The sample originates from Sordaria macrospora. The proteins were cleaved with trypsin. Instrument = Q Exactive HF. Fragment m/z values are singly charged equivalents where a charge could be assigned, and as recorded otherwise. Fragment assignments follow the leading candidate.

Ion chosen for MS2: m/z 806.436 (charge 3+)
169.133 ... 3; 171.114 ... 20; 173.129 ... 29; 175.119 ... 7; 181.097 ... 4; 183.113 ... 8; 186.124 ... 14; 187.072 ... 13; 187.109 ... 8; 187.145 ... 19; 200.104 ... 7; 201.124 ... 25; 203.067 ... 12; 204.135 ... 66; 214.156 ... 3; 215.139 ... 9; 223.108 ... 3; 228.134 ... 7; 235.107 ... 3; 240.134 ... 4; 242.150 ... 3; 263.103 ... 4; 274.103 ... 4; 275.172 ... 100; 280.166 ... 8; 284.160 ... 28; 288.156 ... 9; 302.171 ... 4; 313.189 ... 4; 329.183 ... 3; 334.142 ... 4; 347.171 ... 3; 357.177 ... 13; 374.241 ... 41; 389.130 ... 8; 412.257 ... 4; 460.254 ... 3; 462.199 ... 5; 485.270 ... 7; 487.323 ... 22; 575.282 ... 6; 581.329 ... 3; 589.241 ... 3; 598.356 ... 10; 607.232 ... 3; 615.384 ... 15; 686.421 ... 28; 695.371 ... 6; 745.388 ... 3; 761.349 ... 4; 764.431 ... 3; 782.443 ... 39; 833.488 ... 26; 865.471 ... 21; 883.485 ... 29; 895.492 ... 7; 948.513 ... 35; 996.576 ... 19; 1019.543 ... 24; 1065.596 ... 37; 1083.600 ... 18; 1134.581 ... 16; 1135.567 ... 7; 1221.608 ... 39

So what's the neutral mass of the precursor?
Neutral mass = 3 × (m/z − 1.00728) = 2416.286 Da.

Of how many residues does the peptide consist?
It contains 24 residues.

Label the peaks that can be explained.
204.135,y2
275.172,y3
374.241,y4
487.323,y5
615.384,y6
686.421,y7
833.488,y8
948.513,y9
1019.543,y10
1134.581,y11
1221.608,y12
171.114,b2
228.134,b3
357.177,b4
485.270,b5
782.443,b8
883.485,b9
996.576,b10
1083.600,b11
186.124,y2-H2O
187.109,y2-NH3
598.356,y6-NH3
764.431,b8-H2O
865.471,b9-H2O
1065.596,b11-H2O
329.183,a4
173.129,int TV-CO
183.113,int TV-H2O
187.072,int GE
187.145,int TL-CO
200.104,int AQ
201.124,int TV
203.067,int SD
214.156,int QL-CO
215.139,int TL
235.107,int DF-CO
242.150,int QL
263.103,int DF
274.103,int SDA
284.160,int TVT-H2O
288.156,int SLS
302.171,int TVT
313.189,int AQL
334.142,int ADF
347.171,int FAQ
389.130,int SDAD
412.257,int AQLV
460.254,int FAQL
462.199,int DFAQ

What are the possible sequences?
* GLGEKPTVTLSLSDADFAQLVAGK	99%

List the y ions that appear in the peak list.
y2, y3, y4, y5, y6, y7, y8, y9, y10, y11 and y12.

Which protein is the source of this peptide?
SCP2 domain-containing protein (SMACR_06565, A0A8S8ZZZ9), residues 66 to 89.

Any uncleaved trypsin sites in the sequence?
Missed sites: 0.

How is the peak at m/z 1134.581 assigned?
At m/z 1134.581: y11, corresponding to the last 11 residues (DADFAQLVAGK), charge 1+.